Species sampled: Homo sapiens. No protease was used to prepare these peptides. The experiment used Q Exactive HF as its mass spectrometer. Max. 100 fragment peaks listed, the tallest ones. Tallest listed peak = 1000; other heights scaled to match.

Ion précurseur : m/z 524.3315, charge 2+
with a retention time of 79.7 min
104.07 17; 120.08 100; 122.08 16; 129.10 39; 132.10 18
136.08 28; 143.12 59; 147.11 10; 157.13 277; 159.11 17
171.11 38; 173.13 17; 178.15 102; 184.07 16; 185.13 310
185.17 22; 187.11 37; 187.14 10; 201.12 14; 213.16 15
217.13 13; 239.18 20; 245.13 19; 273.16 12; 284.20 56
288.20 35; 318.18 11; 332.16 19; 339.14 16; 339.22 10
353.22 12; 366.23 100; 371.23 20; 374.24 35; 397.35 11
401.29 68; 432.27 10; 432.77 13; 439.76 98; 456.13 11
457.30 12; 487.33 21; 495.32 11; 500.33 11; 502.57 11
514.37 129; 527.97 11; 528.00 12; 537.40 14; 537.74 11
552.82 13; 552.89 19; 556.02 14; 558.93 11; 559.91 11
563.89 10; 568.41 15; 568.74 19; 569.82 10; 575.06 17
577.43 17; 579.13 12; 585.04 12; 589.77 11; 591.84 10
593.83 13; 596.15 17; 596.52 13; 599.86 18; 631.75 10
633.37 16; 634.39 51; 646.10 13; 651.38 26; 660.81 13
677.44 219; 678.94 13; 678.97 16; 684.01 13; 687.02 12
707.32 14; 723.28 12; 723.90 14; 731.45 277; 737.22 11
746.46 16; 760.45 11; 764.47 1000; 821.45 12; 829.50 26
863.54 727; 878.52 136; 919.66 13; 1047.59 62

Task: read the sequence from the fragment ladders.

Precursor m/z 524.3315, charge 2+, neutral mass 1046.648 Da.

y ions read from the C-terminal end; the starting point is water plus a proton (19.018):
y1 132.10: +113.08 = L/I
y2 288.20: +156.10 = R
y3 401.29: +113.09 = L/I
y4 514.37: +113.08 = L/I
y5 677.44: +163.07 = Y
y6 764.47: +87.03 = S
y7 863.54: +99.07 = V
What is left from the last y ion to MH+: 184.12 = perhaps A + L/I (order unknown)

In the b series, reading runs from the N-terminus and begins at a proton (1.007):
b2 185.13: +184.12 = perhaps A + L/I (order unknown)
b3 284.20: +99.07 = V
b4 371.23: +87.03 = S

From these steps alone: [184.12]VSYLLRL. Each L may be isoleucine.

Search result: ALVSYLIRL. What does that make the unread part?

184.12 = AL (calculated 184.121)
Total: 1046.649 Da calculated, 1046.648 Da from the precursor.

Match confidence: almost certain
What each peak is:
y6	764.47
y7	863.54
b2	185.13
a2	157.13
y5	677.44
y4	514.37
y3	401.29
b3	284.20
int. VS	187.11
y2	288.20
Imm-Y	136.08
int. LV-CO	185.17
b4	371.23
y1	132.10
int. VS-CO	159.11
y6-H2O	746.46
int. LV	213.16
b4-H2O	353.22
y7^2+	432.27
y5^2+	339.22